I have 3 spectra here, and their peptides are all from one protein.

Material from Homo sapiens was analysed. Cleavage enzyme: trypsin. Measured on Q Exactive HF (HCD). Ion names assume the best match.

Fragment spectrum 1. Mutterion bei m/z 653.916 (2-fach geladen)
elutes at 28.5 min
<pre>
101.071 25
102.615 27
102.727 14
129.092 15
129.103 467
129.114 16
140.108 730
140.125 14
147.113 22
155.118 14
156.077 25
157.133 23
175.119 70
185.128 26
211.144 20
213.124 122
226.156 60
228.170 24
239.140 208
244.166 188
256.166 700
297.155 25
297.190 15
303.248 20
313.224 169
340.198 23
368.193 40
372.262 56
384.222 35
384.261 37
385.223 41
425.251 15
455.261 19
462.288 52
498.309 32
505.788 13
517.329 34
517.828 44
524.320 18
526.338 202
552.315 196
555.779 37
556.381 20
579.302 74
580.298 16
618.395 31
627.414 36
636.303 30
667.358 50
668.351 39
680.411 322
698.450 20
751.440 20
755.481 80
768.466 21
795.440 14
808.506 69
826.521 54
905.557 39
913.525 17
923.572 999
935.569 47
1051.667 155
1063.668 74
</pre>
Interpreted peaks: y1 +K = 147.113 | y2 +P = 244.166 | y3 +K = 372.262 | y4 +K[Propionyl] = 556.381 | y5 +A = 627.414 | y6 +A = 698.450 | y7 +G = 755.481 | y8 +A = 826.521 | y9 +P = 923.572 | y9^2 = 462.288 | y10 +K = 1051.667 | y10^2 = 526.338 | y11^2 +K[Propionyl] = 618.395 | b2 +AK[Propionyl] = 256.166 | b3 +K = 384.261 | b7 = 680.411 | b8 +A = 751.440 | b9 +K[Propionyl] = 935.569 | b10 +K = 1063.668 | y1-H2O = 129.103 | y2-H2O = 226.156 | y10-NH3^2 = 517.828 | b2-NH3 = 239.140 | a2 = 228.170 | int(PAGA) = 297.155 | int(KPA) = 297.190 | int(K[Propionyl]K) = 313.224 | int(PAGAA) = 368.193 | int(PAGAAK[Propionyl]) = 552.315
Top candidate: AK[Propionyl]KPAGAAK[Propionyl]KPK
Conf.: fairly high

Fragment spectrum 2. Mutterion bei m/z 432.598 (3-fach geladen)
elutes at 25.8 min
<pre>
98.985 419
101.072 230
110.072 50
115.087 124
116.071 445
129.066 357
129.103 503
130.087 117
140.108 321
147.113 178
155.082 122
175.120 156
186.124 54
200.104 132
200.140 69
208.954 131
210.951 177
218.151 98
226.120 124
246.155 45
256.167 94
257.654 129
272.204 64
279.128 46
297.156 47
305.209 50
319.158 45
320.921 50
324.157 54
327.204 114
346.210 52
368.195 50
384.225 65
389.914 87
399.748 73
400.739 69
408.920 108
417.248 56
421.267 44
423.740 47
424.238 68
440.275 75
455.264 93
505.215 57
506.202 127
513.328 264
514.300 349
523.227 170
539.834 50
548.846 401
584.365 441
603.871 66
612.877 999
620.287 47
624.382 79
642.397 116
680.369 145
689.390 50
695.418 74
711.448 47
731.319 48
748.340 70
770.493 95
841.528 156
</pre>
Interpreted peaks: y1 +K = 147.113 | y2 +A = 218.151 | y4 +GA = 346.210 | y5 +A = 417.248 | y6 +P = 514.300 | y6^2 = 257.654 | y7 +K = 642.397 | y8 +K = 770.493 | y9 +A = 841.528 | y9^2 = 421.267 | y10^2 +K[Propionyl] = 513.328 | y11^2 +A = 548.846 | y12^2 +A = 584.365 | y12^3 = 389.914 | y13^2 +G = 612.877 | y13^3 = 408.920 | b2 +AG = 129.066 | b3 +A = 200.104 | b5 +AK[Propionyl] = 455.264 | b9^2 = 440.275 | y1-H2O = 129.103 | y1-NH3 = 130.087 | y2-H2O = 200.140 | a2 = 101.072 | int(PAG) = 226.120 | int(AK[Propionyl]) = 256.167 | int(PAGA) = 297.156 | int(AAK[Propionyl]) = 327.204 | int(PAGAA) = 368.195 | int(GAAK[Propionyl]) = 384.225
Top candidate: AGAAK[Propionyl]AKKPAGAAK
Conf.: fairly high

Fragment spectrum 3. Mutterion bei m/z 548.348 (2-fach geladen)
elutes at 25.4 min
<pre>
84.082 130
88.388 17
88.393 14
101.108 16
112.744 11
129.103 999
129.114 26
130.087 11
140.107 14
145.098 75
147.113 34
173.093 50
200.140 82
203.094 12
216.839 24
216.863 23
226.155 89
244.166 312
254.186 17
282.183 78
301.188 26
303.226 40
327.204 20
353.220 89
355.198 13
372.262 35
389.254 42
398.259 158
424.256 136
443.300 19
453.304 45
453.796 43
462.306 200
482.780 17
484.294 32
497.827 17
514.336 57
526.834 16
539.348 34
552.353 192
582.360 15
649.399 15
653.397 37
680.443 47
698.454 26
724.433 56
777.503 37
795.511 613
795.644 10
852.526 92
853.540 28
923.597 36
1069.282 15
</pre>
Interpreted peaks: y1 +K = 147.113 | y2 +P = 244.166 | y3 +K = 372.262 | y4 +A = 443.300 | y5 +A = 514.336 | y6 +K[Propionyl] = 698.454 | y7 +P = 795.511 | y7^2 = 398.259 | y8 +K = 923.597 | y8^2 = 462.306 | y9^2 +A = 497.827 | b2 +TA = 173.093 | b3 +K = 301.188 | b5 +PK[Propionyl] = 582.360 | b6 +A = 653.397 | b6^2 = 327.204 | b7 +A = 724.433 | b8 +K = 852.526 | y1-H2O = 129.103 | y1-NH3 = 130.087 | y2-H2O = 226.155 | y8-NH3^2 = 453.796 | a2 = 145.098 | precursor-H2O^2 = 539.348 | int(AK) = 200.140 | int(PK[Propionyl]-CO) = 254.186 | int(PK[Propionyl]) = 282.183 | int(PK[Propionyl]A) = 353.220 | int(PK[Propionyl]AA) = 424.256 | int(PK[Propionyl]AAK) = 552.353 | K-NH3 immonium = 84.082 | K immonium = 101.108
Top candidate: TAKPK[Propionyl]AAKPK
Conf.: fairly high

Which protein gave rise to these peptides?
Histone H1.4 (H1-4, P10412).

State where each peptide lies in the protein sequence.
AGAAKAKKPAGAAK (123-136), AKKPAGAAKKPK (128-139), TAKPKAAKPK (203-212).

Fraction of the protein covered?
27 of its 219 residues (12%).